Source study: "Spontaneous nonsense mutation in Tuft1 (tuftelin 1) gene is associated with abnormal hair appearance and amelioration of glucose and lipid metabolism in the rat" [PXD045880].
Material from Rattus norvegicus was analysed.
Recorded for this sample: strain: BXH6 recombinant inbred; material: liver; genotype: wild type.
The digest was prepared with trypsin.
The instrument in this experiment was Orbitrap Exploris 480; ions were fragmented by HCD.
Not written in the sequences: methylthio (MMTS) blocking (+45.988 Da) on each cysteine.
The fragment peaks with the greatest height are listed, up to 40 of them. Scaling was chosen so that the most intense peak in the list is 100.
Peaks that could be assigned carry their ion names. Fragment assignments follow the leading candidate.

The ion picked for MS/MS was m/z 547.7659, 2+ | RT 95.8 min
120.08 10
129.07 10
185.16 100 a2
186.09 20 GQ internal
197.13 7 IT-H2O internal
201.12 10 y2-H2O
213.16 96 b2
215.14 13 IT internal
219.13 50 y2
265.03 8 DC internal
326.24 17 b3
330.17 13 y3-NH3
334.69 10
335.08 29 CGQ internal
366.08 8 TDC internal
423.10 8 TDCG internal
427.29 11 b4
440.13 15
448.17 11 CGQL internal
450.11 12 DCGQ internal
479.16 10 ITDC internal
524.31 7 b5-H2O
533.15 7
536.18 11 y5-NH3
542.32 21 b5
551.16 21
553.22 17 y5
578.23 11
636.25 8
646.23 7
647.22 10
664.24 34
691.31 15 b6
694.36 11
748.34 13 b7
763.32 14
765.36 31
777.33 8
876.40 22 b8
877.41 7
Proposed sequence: IVITDCGQLS (confidence 99%)
Modifications: only the fixed ones | Calculated mass: 1093.5148 Da | Mass error: +2.3 ppm | Intensity explained: 71% | Bond coverage: 7 of 9 | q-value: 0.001 | From protein: Peptidyl-prolyl cis-trans isomerase F, mitochondrial (Ppif, P29117) | Species: Rattus norvegicus